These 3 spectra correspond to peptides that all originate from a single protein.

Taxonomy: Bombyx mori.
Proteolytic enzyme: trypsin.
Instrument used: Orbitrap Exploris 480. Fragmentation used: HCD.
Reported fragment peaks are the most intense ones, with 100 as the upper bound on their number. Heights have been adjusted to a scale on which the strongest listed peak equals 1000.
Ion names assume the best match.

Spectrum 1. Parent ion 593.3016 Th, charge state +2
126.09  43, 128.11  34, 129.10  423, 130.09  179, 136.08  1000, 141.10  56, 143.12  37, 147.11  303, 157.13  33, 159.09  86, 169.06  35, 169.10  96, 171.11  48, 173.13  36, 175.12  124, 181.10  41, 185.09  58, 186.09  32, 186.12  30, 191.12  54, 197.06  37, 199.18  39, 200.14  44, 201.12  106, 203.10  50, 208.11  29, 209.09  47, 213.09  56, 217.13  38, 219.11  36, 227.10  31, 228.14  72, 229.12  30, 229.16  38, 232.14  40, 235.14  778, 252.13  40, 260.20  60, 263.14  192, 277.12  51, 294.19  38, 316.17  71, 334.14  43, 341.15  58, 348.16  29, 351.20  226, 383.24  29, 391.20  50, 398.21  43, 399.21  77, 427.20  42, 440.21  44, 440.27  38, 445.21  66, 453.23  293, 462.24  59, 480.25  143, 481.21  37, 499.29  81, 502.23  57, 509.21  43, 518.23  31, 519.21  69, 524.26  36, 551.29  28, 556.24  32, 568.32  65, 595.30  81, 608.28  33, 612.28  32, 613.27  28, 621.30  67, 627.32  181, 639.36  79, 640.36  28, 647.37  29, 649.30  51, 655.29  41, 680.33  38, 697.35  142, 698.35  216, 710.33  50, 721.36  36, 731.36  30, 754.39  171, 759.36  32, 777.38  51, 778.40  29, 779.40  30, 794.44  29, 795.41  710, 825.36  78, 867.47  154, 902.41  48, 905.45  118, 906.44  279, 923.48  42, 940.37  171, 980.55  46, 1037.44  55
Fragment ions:
- 129.10: y1-H2O
- 130.09: y1-NH3
- 136.08: immonium Y
- 141.10: internal PA-CO
- 147.11: y1
- 169.10: internal PA
- 191.12: internal AF-CO
- 200.14: internal VQ-CO
- 219.11: internal AF
- 228.14: internal VQ
- 235.14: a2
- 263.14: b2
- 277.12: internal FE
- 316.17: internal PAF
- 334.14: internal FEG
- 348.16: internal AFE
- 351.20: y3
- 391.20: b3
- 398.21: y7(2+)
- 445.21: internal PAFE
- 453.23: y8-H2O(2+)
- 462.24: y8(2+)
- 480.25: y4
- 481.21: internal FEGF
- 502.23: internal PAFEG
- 627.32: y5
- 649.30: internal PAFEGF
- 698.35: y6
- 795.41: y7
- 905.45: y8-H2O
- 906.44: y8-NH3
Possible identities:
* YVQPAFEGFK, probability 99%

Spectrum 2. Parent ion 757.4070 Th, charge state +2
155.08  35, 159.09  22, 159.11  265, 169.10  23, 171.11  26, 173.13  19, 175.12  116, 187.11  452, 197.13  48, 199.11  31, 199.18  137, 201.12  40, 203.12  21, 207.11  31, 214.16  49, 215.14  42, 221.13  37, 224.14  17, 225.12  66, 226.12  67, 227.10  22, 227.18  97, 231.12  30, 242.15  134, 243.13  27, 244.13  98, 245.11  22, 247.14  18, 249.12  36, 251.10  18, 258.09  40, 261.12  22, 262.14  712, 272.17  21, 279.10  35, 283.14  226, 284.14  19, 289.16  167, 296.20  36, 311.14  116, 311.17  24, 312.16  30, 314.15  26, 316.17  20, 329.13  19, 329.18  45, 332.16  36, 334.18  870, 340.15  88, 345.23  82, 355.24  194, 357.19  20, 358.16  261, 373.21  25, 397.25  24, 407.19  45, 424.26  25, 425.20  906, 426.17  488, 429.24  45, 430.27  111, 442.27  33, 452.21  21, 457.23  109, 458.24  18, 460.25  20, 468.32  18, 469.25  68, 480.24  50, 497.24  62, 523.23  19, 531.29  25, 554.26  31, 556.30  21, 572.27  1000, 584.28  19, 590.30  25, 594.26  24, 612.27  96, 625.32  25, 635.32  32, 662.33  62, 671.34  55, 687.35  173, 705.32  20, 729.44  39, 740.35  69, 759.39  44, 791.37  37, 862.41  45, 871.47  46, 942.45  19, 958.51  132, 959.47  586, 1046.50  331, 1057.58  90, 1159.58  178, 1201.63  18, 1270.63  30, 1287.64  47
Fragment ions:
- 175.12: y1
- 199.18: a2
- 227.18: b2
- 345.23: y3
- 355.24: b3
- 460.25: y4
- 468.32: b4
- 480.24: y9(2+)
- 531.29: y5
- 635.32: y12-H2O(2+)
- 662.33: y6
- 791.37: y7
- 862.41: y8
- 959.47: y9
- 1046.50: y10
- 1159.58: y11
- 1287.64: y12
Possible identities:
* LLQLSPAEMADVAR, probability 99%

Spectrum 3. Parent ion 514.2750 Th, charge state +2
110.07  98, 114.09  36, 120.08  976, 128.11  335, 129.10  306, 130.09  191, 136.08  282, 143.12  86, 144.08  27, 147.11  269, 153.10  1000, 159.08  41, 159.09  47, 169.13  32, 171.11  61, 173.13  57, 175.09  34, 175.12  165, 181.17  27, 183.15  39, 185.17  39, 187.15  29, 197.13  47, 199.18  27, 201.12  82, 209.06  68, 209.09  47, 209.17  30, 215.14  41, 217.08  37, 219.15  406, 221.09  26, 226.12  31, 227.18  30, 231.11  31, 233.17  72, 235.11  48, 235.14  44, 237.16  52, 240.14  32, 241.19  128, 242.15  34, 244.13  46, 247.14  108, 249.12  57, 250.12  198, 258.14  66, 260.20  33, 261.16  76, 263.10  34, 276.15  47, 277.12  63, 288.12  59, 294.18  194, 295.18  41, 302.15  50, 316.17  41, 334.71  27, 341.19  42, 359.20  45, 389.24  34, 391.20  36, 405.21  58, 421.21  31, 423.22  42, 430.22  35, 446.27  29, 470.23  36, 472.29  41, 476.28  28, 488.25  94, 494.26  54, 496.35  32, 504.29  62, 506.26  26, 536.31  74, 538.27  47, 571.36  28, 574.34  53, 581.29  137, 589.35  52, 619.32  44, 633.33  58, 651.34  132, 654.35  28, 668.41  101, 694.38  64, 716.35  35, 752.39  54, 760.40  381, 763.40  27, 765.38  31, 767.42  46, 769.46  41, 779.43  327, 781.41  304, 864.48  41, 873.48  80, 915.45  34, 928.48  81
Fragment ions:
- 120.08: immonium F
- 129.10: y1-H2O
- 130.09: y1-NH3
- 147.11: y1
- 219.15: a2
- 247.14: b2
- 288.12: internal SAE
- 294.18: y2
- 316.17: b3-H2O
- 405.21: y3-H2O
- 423.22: y3
- 494.26: y4
- 581.29: y5
- 694.38: y6
- 763.40: y7-H2O
- 781.41: y7
- 928.48: y8
Possible identities:
* VFSLSAEFK, probability 99%

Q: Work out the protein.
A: U5 small nuclear ribonucleoprotein 200 kDa helicase (A0A8R2R9V3).